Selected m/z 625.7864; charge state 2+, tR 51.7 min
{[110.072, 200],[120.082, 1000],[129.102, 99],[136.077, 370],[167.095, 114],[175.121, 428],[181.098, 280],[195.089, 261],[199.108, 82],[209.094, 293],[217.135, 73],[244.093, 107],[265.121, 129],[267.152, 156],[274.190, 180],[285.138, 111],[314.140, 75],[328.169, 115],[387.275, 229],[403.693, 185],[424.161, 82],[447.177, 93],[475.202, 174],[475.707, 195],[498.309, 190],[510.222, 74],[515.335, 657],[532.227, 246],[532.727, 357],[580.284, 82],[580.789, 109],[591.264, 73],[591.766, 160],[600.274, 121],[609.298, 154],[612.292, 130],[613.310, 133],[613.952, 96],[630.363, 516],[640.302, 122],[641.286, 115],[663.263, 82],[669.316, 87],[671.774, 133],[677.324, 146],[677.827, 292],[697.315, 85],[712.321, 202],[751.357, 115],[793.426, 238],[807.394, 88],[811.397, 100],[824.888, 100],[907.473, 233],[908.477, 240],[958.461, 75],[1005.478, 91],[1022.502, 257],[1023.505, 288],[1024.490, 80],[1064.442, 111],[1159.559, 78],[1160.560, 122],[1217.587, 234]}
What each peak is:
y5	641.286
y6 +A	712.321
y7 +V	811.397
y8 +F	958.461
y1-H2O	129.102
a2	265.121
imm. F	120.082
imm. Y	136.077
Leading candidate: EYFVAEYSDK
Est. probability: 90%
Also possible: none in contention
Modified residues: none
Formula: C58H79N11O20
Error: +6.4 ppm
Matched intensity: 18%
Bond coverage: 4 of 9
Precursor neutral mass: 1249.558 Da

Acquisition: Enzymatic digestion was performed using trypsin. The instrument in this experiment was Orbitrap Fusion Lumos; ions were fragmented by HCD.